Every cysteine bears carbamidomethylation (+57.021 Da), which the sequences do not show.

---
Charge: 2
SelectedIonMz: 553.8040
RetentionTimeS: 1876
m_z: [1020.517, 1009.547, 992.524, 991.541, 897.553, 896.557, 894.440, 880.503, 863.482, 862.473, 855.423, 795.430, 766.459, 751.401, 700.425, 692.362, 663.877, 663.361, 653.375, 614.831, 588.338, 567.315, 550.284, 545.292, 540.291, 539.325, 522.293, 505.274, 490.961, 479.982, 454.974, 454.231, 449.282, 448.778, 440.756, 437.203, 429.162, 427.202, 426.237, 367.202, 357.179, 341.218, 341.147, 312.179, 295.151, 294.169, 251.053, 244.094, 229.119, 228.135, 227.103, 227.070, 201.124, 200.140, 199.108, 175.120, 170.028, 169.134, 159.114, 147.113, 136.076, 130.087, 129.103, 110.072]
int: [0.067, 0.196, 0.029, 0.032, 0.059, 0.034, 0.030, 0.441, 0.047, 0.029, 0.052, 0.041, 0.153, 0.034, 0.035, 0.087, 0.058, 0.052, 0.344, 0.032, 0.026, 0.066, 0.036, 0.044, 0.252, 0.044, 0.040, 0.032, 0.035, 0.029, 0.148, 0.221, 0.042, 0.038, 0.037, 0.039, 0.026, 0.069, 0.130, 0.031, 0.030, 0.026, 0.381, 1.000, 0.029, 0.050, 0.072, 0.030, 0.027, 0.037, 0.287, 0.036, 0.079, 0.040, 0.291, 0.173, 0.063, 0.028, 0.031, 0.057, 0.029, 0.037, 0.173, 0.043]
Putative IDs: {"PENLILDHR": 0.99}
Modifications: none; Molecular formula: C48H79N15O15; Theoretical neutral mass: 1105.5880 Da; Precursor mass error: +4.9 ppm; Matched intensity: 75%
Peaks accounted for: y1 = 175.120, y2 = 312.179, y3 = 427.202, y4 = 540.291, y5 = 653.375, y6 = 766.459, y7 = 880.503, y7++ = 440.756, y8 = 1009.547, y8++ = 505.274, b2 = 227.103, b3 = 341.147, b4 = 454.231, b5 = 567.315, b7 = 795.430, y2-H2O = 294.169, y2-NH3 = 295.151, y7-NH3 = 863.482, y8-H2O = 991.541, y8-NH3 = 992.524, b4-NH3 = 437.203, b5-NH3 = 550.284, a2 = 199.108, a4 = 426.237, precursor-NH3++ = 545.292, NL-CO internal = 200.140, LD-CO internal = 201.124, NL internal = 228.135, LD internal = 229.119, EN internal = 244.094, NLI internal = 341.218, ENL internal = 357.179, imm. H = 110.072

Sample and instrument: In terms of species, the sample is from Homo sapiens. Proteins were cut into peptides with trypsin. Fragmentation was carried out by HCD.